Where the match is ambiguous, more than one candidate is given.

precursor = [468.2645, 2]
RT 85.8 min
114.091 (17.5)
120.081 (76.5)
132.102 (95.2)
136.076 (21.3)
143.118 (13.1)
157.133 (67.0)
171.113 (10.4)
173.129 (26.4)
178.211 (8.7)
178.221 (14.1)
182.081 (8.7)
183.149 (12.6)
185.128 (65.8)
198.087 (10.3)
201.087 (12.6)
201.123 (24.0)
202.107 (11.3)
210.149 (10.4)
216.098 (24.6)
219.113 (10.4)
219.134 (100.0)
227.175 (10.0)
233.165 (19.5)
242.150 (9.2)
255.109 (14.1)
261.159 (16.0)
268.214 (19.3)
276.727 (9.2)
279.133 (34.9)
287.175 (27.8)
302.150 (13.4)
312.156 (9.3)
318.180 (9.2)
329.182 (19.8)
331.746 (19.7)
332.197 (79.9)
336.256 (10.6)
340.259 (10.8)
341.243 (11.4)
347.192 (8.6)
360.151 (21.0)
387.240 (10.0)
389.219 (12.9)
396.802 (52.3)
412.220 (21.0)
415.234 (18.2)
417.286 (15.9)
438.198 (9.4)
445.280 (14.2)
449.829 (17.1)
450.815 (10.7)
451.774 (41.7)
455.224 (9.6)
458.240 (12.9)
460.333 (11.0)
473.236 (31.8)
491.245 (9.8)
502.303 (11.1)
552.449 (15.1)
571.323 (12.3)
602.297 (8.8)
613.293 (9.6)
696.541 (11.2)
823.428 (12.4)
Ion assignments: [(114.09, "y1-H2O"), (120.08, "F immonium"), (132.10, "y1"), (143.12, "int. LG-CO"), (157.13, "a2"), (171.11, "int. LG"), (185.13, "b2"), (198.09, "int. SQ-H2O"), (201.12, "y2-H2O"), (216.10, "int. SQ"), (219.11, "int. AF"), (219.13, "y2"), (233.17, "int. FL-CO"), (261.16, "int. FL"), (318.18, "int. FLG"), (329.18, "y3-H2O"), (332.20, "b3"), (347.19, "y3"), (360.15, "int. GSQS"), (389.22, "int. AFLG"), (417.29, "a4"), (445.28, "b4"), (473.24, "y5-H2O"), (491.25, "y5"), (502.30, "b5"), (571.32, "b6-H2O")]
Sequence: LAFLGSQSL
P(correct): 90%
Not ruled out: LFAIGSQLS (10%)
Different peptides fit this precursor.
Mods: none | Molecular formula: C43H70N10O13 | Share of listed intensity explained: 57% | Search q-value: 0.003 | Measured neutral mass: 934.514 Da | Stretches of unproven order: L1-A2

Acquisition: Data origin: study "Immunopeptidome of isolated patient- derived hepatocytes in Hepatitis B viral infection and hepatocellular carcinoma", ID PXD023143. Material from Homo sapiens was analysed. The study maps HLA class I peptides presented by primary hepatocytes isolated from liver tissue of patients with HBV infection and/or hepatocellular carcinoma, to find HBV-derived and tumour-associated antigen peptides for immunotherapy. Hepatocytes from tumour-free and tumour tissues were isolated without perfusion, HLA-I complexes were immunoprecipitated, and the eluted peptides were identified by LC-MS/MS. Sample details: extract: HLA-I bound peptides (immunoprecipitation). The analysis was done without digesting the sample with a protease. These are HCD spectra acquired on Orbitrap Fusion Lumos.